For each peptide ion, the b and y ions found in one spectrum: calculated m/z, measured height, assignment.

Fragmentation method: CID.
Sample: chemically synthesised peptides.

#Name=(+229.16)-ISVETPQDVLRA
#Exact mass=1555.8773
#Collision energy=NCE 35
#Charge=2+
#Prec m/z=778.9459
Ion m/z    Rel. Int.  annotation
246.156    20         y2
343.254    370        b1
359.240    40         y3
430.286    330        b2
458.309    999        y4
529.355    260        b3
573.336    60         y5
607.822    20         y11^2+
658.397    849        b4
701.394    30         y6
734.422    569        b11^2+
759.445    819        b5
798.447    430        y7
856.498    50         b6
899.495    629        y8
984.556    100        b7
1028.537   350        y9
1099.583   969        b8
1127.605   200        y10
1198.652   120        b9
1214.638   929        y11
1311.736   60         b10

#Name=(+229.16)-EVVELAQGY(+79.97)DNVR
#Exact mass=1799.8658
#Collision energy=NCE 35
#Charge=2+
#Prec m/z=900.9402
Ion m/z    Rel. Int.  annotation
274.187    20         y2
359.213    480        b1
388.230    490        y3
402.158    20         y6^2+
458.281    529        b2
466.187    10         y7^2+
501.706    20         y8^2+
503.257    70         y4
557.350    549        b3
558.248    120        y9^2+
622.769    70         y10^2+
672.303    60         y11^2+
686.392    999        b4
721.837    30         y12^2+
746.287    150        y5
799.476    809        b5
803.308    509        y6
870.513    949        b6
931.367    30         y7
998.572    460        b7
1002.404   649        y8
1055.593   90         b8
1115.488   559        y9
1244.531   180        y10
1298.623   100        b9
1343.599   390        y11
1413.650   350        b10
1442.667   260        y12
1527.693   130        b11
1626.761   240        b12

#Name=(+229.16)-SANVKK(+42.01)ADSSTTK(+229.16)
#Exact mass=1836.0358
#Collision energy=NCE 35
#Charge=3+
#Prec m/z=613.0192
Ion m/z    Rel. Int.  annotation
365.226    10         b5^2+
376.276    120        y1
450.279    120        b6^2+
469.753    10         y7^2+
477.323    340        y2
485.798    280        b7^2+
543.311    200        b8^2+
554.806    40         y8^2+
578.371    220        y3
586.827    200        b9^2+
601.351    999        b4
630.343    100        b10^2+
665.403    90         y4
680.867    100        b11^2+
729.446    20         b5
731.391    50         b12^2+
752.435    90         y5
867.462    150        y6
938.499    40         y7

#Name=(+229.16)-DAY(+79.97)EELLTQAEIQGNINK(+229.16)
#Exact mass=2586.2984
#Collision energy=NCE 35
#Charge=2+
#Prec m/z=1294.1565
Ion m/z    Rel. Int.  annotation
376.276    50         y1
416.234    10         b2
490.319    70         y2
603.403    40         y3
659.264    40         b3
717.446    50         y4
774.467    170        y5
788.307    70         b4
902.526    160        y6
917.349    170        b5
965.028    20         y15^2+
1015.610   220        y7
1030.433   230        b6
1122.062   30         y17^2+
1143.517   350        b7
1144.652   270        y8
1215.689   270        y9
1244.565   999        b8
1343.748   130        y10
1372.624   80         b9
1443.661   120        b10
1444.796   340        y11
1557.880   130        y12
1572.703   120        b11
1670.964   80         y13
1685.787   110        b12
1800.006   30         y14
1813.846   90         b13
1870.867   20         b14
1929.049   20         y15
1984.910   30         b15

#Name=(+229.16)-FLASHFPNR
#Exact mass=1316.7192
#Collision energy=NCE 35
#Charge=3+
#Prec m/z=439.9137
Ion m/z    Rel. Int.  annotation
175.119    50         y1
267.145    30         y4^2+
289.162    10         y2
335.675    140        y5^2+
377.239    20         b1
379.191    509        y6^2+
386.215    999        y3
393.229    639        b5^2+
414.709    10         y7^2+
466.763    350        b6^2+
471.251    20         y8^2+
490.323    60         b2
515.290    20         b7^2+
533.283    639        y4
561.360    170        b3
572.311    30         b8^2+
648.392    430        b4
670.342    40         y5
757.374    20         y6
785.451    80         b5

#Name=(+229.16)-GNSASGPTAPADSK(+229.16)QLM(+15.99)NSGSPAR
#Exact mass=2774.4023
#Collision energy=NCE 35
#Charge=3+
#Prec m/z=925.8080
Ion m/z    Rel. Int.  annotation
343.209    42         y3
401.235    42         b2
430.241    14         y4
487.262    42         y5
488.267    56         b3
559.304    127        b4
574.294    42         y6
646.336    141        b5
688.337    56         y7
703.357    127        b6
760.906    859        y12^2+
800.410    14         b7
818.420    42         y13^2+
835.373    42         y8
850.454    141        b14^2+
901.458    56         b8
902.465    127        y15^2+
914.484    70         b15^2+
937.983    28         y16^2+
948.457    56         y9
971.026    84         b16^2+
972.495    267        b9
1037.033   98         y18^2+
1044.543   28         b17^2+
1065.544   127        y19^2+
1069.548   28         b10
1076.515   113        y10
1101.565   98         b18^2+
1109.060   169        y20^2+
1140.585   42         b11
1144.579   127        y21^2+
1173.592   56         b20^2+
1188.095   56         y22^2+
1217.108   197        b21^2+
1245.116   42         y23^2+
1255.612   999        b12
1301.153   183        b23^2+
1520.805   42         y12
1803.922   42         y15

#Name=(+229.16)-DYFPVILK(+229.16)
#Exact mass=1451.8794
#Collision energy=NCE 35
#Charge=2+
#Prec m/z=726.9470
Ion m/z    Rel. Int.  annotation
345.197    240        b1
376.276    230        y1
489.360    270        y2
508.260    390        b2
602.444    190        y3
655.329    739        b3
701.512    50         y4
752.382    40         b4
798.565    999        y5
851.450    160        b5
945.633    230        y6
964.534    180        b6
1077.618   120        b7
1108.697   150        y7

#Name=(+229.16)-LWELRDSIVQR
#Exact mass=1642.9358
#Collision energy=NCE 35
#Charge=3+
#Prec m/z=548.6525
Ion m/z    Rel. Int.  annotation
175.119    20         y1
343.254    20         b1
402.246    20         y3
464.284    40         b5^2+
493.791    999        y8^2+
515.330    20         y4
521.798    80         b6^2+
529.334    50         b2
565.314    20         b7^2+
602.362    50         y5
621.856    60         b8^2+
651.352    30         y10^2+
658.376    390        b3
671.390    90         b9^2+
717.389    50         y6
735.419    80         b10^2+
771.460    20         b4